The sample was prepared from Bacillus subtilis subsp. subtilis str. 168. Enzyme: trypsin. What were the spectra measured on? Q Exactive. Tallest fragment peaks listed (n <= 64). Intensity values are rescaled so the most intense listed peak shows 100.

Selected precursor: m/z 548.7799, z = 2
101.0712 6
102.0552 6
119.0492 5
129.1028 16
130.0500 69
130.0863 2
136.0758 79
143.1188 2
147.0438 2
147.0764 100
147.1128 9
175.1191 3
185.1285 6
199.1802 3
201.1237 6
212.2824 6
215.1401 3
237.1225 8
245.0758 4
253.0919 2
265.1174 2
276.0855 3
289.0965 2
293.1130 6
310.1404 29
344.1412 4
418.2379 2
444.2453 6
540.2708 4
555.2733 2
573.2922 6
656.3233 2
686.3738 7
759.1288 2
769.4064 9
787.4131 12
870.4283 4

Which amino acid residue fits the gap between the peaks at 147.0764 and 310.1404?
The residue mass of tyrosine (Y) is 163.0633, which matches the gap of 163.0640.

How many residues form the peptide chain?
Its length is 9 residues.

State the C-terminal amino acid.
Residue: glutamine (Q).

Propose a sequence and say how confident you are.
- KTVDEITYQ	99%

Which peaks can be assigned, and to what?
147.0764 y1 | 310.1404 y2 | 444.2453 b4 | 573.2922 b5 | 686.3738 b6 | 787.4131 b7 | 130.0500 y1-NH3 | 293.1130 y2-NH3 | 555.2733 b5-H2O | 769.4064 b7-H2O | 540.2708 prec-NH3(2+) | 201.1237 internal-TV | 215.1401 internal-IT | 237.1225 internal-TY-CO | 245.0758 internal-DE | 265.1174 internal-TY | 101.0712 imm(Q) | 102.0552 imm(E) | 136.0758 imm(Y)

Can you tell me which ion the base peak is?
The identity of the m/z 147.0764 peak is y1: the last residue (Q), charge 1+.

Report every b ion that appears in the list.
b4, b5, b6 and b7.

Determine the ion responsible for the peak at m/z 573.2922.
m/z 573.2922 = b5; the first 5 residues (KTVDE), charge 1+.

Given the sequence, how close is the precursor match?
The expected m/z is 548.7797, making the error +0.4 ppm.